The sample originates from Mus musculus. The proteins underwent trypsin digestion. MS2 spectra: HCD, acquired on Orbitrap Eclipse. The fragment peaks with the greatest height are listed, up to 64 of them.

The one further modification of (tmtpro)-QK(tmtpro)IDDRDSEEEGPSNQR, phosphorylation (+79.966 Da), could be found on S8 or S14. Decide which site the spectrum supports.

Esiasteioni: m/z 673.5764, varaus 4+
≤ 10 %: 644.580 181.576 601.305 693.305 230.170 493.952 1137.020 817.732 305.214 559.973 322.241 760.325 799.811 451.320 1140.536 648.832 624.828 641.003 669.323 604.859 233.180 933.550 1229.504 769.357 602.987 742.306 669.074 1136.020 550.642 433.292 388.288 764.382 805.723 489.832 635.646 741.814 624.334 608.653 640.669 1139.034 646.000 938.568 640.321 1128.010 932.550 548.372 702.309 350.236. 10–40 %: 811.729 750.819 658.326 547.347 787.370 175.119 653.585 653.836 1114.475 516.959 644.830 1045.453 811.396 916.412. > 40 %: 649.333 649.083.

It is on S8, making the peptide (tmtpro)-QK(tmtpro)IDDRDS(ph)EEEGPSNQR. The observation of y6 at 658.326, y7 at 787.370 and y9 at 1045.453 is consistent with S8 and inconsistent with S14.

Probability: 99%
Ion assignments: y1 175.12, y5 601.31, y6 658.33, y7 787.37, y8 916.41, y9 1045.45, y13++ 799.81, b2++ 433.29, b3++ 489.83, b4++ 547.35, b5++ 604.86, b7+++ 493.95, b10+++ 635.65, y6-H2O 640.32, y7-H2O 769.36, y10-H3PO4 1114.48, y11-H3PO4 1229.50, y12-H3PO4++ 693.31, y13-H3PO4++ 750.82, parent-H3PO4++++ 649.08, parent-H2O++++ 669.07, parent-NH3++++ 669.32, whole tag 305.21, parent-H3PO4++++ M+1 649.33